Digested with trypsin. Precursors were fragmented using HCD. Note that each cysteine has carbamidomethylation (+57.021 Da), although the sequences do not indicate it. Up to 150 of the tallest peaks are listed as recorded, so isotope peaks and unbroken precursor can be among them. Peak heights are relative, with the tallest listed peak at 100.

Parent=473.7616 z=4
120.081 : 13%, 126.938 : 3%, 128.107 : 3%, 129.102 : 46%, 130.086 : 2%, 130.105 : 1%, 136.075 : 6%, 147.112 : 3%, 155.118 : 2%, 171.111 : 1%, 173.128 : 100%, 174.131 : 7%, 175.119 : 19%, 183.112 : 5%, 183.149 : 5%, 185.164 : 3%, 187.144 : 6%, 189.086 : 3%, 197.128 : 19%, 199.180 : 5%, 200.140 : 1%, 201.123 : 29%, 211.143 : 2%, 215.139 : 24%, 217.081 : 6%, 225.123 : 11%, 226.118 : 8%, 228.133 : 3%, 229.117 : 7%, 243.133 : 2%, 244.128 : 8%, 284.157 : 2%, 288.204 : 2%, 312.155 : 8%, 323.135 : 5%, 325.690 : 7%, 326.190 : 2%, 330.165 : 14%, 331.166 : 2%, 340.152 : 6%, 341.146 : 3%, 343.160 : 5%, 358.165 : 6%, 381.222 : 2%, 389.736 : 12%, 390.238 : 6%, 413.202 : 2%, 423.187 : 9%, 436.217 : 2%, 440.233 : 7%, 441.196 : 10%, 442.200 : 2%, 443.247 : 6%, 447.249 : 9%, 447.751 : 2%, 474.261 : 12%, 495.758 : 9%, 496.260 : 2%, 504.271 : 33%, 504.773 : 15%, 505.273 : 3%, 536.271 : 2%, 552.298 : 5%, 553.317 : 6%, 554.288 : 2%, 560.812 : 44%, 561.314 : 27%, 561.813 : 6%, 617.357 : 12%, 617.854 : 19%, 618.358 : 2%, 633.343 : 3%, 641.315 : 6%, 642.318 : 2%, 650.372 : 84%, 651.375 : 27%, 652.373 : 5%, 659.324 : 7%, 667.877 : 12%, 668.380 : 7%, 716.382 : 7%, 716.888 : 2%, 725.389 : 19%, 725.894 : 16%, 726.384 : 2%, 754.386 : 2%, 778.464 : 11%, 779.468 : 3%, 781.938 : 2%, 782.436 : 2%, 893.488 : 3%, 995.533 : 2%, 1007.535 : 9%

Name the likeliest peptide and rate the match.
TVELDTLLNDKPIQHR
Certainty: 0.99
Close rivals: none

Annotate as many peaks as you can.
175.119 is y1 +R | 440.233 is y3 +QH | 553.317 is y4 +I | 650.372 is y5 +P | 325.690 is y5^2+ | 778.464 is y6 +K | 389.736 is y6^2+ | 893.488 is y7 +D | 447.249 is y7^2+ | 1007.535 is y8 +N | 504.271 is y8^2+ | 560.812 is y9^2+ +L | 617.357 is y10^2+ +L | 667.877 is y11^2+ +T | 725.389 is y12^2+ +D | 781.938 is y13^2+ +L | 201.123 is b2 +TV | 330.165 is b3 +E | 443.247 is b4 +L | 659.324 is b6 +DT | 633.343 is y5-NH3 | 381.222 is y6-NH3^2+ | 495.758 is y8-NH3^2+ | 552.298 is y9-NH3^2+ | 716.382 is y12-H2O^2+ | 183.112 is b2-H2O | 312.155 is b3-H2O | 641.315 is b6-H2O | 754.386 is b7-H2O | 173.128 is a2 | 183.149 is int(PI-CO) | 187.144 is int(TL-CO) | 189.086 is int(DT-CO) | 197.128 is int(TL-H2O) | 200.140 is int(LN-CO) | 211.143 is int(PI) | 215.139 is int(TL) | 217.081 is int(DT) | 225.123 is int(EL-H2O) | 228.133 is int(LN) | 229.117 is int(VE) | 243.133 is int(EL) | 244.128 is int(DK) | 343.160 is int(LND) | 174.131 is a2 isotope | 326.190 is y5^2+ isotope | 331.166 is b3 isotope | 390.238 is y6^2+ isotope | 447.751 is y7^2+ isotope | 496.260 is y8-NH3^2+ isotope | 504.773 is y8^2+ isotope | 505.273 is y8^2+ 2nd isotope | 561.314 is y9^2+ isotope | 561.813 is y9^2+ 2nd isotope | 642.318 is b6-H2O isotope | 651.375 is y5 isotope | 652.373 is y5 2nd isotope | 668.380 is y11^2+ isotope | 716.888 is y12-H2O^2+ isotope | 725.894 is y12^2+ isotope | 779.468 is y6 isotope | 782.436 is y13^2+ isotope

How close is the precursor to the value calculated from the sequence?
Since the calculated m/z is 473.7614, the error works out to +0.5 ppm.

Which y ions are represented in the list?
y1, y3, y4, y5, y6, y7, y8, y9, y10, y11, y12 and y13.

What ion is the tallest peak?
It is a2 at m/z 173.128: the first 2 residues (TV), charge 1+, minus CO.